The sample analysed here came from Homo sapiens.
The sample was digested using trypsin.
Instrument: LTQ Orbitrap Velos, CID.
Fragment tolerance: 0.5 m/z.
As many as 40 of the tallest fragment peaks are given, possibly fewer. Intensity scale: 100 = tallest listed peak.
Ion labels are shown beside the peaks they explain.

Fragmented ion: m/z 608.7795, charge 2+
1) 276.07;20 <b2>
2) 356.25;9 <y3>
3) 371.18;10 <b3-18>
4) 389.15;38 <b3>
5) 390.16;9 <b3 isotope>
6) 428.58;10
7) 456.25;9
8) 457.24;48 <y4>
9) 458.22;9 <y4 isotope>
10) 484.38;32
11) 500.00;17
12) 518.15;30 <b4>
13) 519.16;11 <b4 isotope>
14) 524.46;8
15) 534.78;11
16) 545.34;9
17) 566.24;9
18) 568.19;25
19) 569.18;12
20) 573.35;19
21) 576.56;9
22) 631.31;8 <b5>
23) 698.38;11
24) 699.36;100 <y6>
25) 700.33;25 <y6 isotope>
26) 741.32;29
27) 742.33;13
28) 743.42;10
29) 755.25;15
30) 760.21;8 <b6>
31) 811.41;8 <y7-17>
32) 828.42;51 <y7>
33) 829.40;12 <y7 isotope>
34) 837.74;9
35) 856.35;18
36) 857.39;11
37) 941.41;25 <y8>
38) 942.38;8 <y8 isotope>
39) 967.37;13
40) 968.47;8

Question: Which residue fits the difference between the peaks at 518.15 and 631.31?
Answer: Peak-to-peak difference 113.16; matches leucine or isoleucine (L/I), residue mass 113.08.

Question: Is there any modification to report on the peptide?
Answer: Yes, record carbamidomethylation on C1 and a heavy SILAC label on R10.

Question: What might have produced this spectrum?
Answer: C(cam)DLELETNGR(+10)
ID confidence: confident
Alternatives: nothing close

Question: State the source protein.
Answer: Protein-glutamine gamma-glutamyltransferase 2 (TGM2, P21980), residues 10 to 19.

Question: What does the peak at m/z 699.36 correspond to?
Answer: Ion: y6. m/z: 699.36. Corresponds to the last 6 residues (LETNGR), charge 1+.